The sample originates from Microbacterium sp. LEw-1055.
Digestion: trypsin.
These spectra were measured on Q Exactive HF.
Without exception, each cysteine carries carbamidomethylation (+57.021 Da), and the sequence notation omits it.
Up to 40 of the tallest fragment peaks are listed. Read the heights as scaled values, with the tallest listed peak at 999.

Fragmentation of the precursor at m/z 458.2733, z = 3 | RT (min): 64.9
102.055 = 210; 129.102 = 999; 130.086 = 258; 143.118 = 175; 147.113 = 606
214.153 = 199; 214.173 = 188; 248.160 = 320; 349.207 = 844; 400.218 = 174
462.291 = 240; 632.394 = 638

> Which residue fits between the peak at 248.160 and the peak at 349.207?
The gap is 101.047, which matches threonine (T), residue mass 101.048.

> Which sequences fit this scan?
GDKVVELGLITTK (0.99)

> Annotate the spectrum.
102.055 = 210 [Imm-E]; 129.102 = 999 [y1-H2O]; 130.086 = 258 [y1-NH3]; 143.118 = 175 [?]; 147.113 = 606 [y1]
214.153 = 199 [?]; 214.173 = 188 [?]; 248.160 = 320 [y2]; 349.207 = 844 [y3]; 400.218 = 174 [b4]
462.291 = 240 [y4]; 632.394 = 638 [y6]

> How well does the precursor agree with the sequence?
The theoretical m/z is 458.2731, which gives an error of +0.5 ppm.

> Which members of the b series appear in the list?
b4.